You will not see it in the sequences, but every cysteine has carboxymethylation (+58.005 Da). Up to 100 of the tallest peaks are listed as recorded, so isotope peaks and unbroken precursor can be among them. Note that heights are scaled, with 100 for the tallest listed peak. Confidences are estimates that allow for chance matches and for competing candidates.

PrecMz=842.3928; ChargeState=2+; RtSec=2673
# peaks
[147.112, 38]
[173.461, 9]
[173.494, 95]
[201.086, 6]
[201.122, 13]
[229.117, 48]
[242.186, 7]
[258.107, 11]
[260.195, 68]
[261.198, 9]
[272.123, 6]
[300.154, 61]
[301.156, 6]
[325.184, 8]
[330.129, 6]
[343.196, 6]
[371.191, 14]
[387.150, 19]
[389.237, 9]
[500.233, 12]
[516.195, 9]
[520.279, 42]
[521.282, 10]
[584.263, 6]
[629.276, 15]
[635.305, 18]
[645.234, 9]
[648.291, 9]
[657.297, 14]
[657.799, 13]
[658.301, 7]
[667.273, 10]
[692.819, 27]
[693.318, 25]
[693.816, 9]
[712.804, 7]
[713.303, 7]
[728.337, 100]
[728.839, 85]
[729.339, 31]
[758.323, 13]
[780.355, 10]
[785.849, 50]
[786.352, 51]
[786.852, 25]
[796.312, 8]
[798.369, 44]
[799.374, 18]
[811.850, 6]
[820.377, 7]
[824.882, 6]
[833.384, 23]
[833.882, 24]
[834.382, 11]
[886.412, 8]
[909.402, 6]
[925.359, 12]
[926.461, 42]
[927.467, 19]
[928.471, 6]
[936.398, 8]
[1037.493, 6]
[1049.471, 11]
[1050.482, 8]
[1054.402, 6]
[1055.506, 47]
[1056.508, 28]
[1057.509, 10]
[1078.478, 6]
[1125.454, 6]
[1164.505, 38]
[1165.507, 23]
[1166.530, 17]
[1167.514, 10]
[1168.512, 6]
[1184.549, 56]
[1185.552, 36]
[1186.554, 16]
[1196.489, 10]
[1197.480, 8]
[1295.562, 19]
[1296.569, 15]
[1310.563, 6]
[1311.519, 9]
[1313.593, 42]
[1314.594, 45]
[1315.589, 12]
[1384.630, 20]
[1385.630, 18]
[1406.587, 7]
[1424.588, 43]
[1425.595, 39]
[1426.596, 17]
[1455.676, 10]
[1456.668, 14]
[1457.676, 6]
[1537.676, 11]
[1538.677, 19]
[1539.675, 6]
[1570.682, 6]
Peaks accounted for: y1 (147.112), internal AE (201.086), a2 (201.122), b2 (229.117), y2-H2O (242.186), internal DAA (258.107), y2 (260.195), y2 M+1 (261.198), internal AAE (272.123), b3 (300.154), b3 M+1 (301.156), internal AEE (330.129), a4 (343.196), b4 (371.191), internal DAAE (387.150), y3 (389.237), b5 (500.233), y4 (520.279), y4 M+1 (521.282), y9-NH3 2+ (584.263), b6 (629.276), y5 (635.305), y10-H2O 2+ (648.291), y10 2+ (657.297), y10 2+ M+1 (657.799), y10 2+ M+2 (658.301), y11 2+ (692.819), y11 2+ M+1 (693.318), y11 2+ M+2 (693.816), b12 2+ (712.804), b12 2+ M+1 (713.303), y12 2+ (728.337), y12 2+ M+1 (728.839), y12 2+ M+2 (729.339), b7 (758.323), y6-H2O (780.355), y13 2+ (785.849), y13 2+ M+1 (786.352), y13 2+ M+2 (786.852), y6 (798.369), y6 M+1 (799.374), p-H2O 2+ (833.384), p-H2O 2+ M+1 (833.882), p-H2O 2+ M+2 (834.382), b8 (886.412), y7 (926.461), y7 M+1 (927.467), y7 M+2 (928.471), y8-H2O (1037.493), b9 (1049.471), b9 M+1 (1050.482), y8 (1055.506), y8 M+1 (1056.508), y8 M+2 (1057.509), b10 (1164.505), b10 M+1 (1165.507), y9-H2O (1166.530), y9-NH3 (1167.514), y9-NH3 M+1 (1168.512), y9 (1184.549), y9 M+1 (1185.552), y9 M+2 (1186.554), b11 (1295.562), b11 M+1 (1296.569), y10 (1313.593), y10 M+1 (1314.594), y10 M+2 (1315.589), y11 (1384.630), y11 M+1 (1385.630), b12-H2O (1406.587), b12 (1424.588), b12 M+1 (1425.595), b12 M+2 (1426.596), y12 (1455.676), y12 M+1 (1456.668), y12 M+2 (1457.676), b13 (1537.676), b13 M+1 (1538.677), b13 M+2 (1539.675), y13 (1570.682)
Top candidate: IDAAEEEKYDMEIK
Confidence: firm, 99%
Modified residues: none; Chemical formula: C72H114N16O28S; Calculated monoisotopic mass: 1682.7709 Da; Share of listed intensity explained: 88%; Bonds covered: 13 of 13; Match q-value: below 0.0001; Neutral mass: 1682.771 Da

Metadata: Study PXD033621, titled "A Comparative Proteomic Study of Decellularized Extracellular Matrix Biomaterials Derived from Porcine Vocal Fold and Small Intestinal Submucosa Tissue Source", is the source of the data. The analysed material came from Sus scrofa. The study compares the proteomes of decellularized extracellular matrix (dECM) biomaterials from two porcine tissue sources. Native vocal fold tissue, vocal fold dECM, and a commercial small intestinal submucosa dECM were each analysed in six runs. Digestion of the proteins employed trypsin. Tandem mass spectra were obtained on Orbitrap Fusion.